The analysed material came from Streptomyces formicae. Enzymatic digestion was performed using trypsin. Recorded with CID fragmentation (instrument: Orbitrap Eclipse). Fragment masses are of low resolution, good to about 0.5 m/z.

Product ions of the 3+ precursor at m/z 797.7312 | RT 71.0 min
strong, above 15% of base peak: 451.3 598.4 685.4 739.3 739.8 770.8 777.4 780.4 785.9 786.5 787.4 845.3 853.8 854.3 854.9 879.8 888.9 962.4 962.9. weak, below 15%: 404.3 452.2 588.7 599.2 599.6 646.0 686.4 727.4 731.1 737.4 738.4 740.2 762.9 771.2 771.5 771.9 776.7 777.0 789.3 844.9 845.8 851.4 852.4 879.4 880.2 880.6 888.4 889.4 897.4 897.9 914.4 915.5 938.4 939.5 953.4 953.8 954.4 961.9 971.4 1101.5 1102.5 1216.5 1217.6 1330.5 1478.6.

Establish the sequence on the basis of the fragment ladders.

The precursor ion at m/z 797.7312 carries charge 3+, so its neutral mass is 2390.172 Da.

From a start of water plus a proton (19.018), the y ions read from the C-terminal end:
y1 451.3: +432.3 = K(+304.21)
y2 598.4: +147.1 = F
y3 685.4: +87.0 = S
y4 786.5: +101.1 = T
y5 914.4: +127.9 = Q
Spacing between the final y ion and MH+: 1476.8 = an unresolved gap

b series read N-terminus first; origin at a proton (1.007):
b1 404.3: +403.3 = V with the terminal +304.21
b ion 737.4: +333.1 = possibly F + W, or M(+15.99) + W (order not shown)
b ion 851.4: +114.0 = N
b ion 938.4: +87.0 = S
b ion 1101.5: +163.1 = Y
b ion 1216.5: +115.0 = D
b ion 1330.5: +114.0 = N

From b 1330.5, y 914.4 and the neutral mass: 147.3 = a gap consistent with F, or M(+15.99)

Reading, N- to C-terminus: (+304.21)-V[333.1]NSYDN[147.3]QTSFK(+304.21) (unresolved stretches are given as masses).

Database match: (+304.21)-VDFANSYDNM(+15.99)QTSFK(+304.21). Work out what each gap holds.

333.1 Da is DFA, whose residues add up to 333.132.
147.3 Da is M(+15.99), whose residues add up to 147.035.
Calculated mass 2390.171 Da; observed 2390.172 Da.

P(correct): 99%
Fragment matches: 404.3 b1, 451.3 y1, 452.2 y1 M+1, 588.7 y7++, 598.4 y2, 599.2 y2 M+1, 646.0 y8++, 685.4 y3, 686.4 y3 M+1, 727.4 y9++, 737.4 b4, 739.3 b10++, 770.8 y10++, 786.5 y4, 787.4 y4 M+1, 844.9 b12-H2O++, 851.4 b5, 852.4 b5 M+1, 854.3 b12++, 888.4 b13-H2O++, 897.4 b13++, 914.4 y5, 915.5 y5 M+1, 938.4 b6, 939.5 b6 M+1, 961.9 b14-H2O++, 971.4 b14++, 1101.5 b7, 1216.5 b8, 1217.6 b8 M+1, 1330.5 b9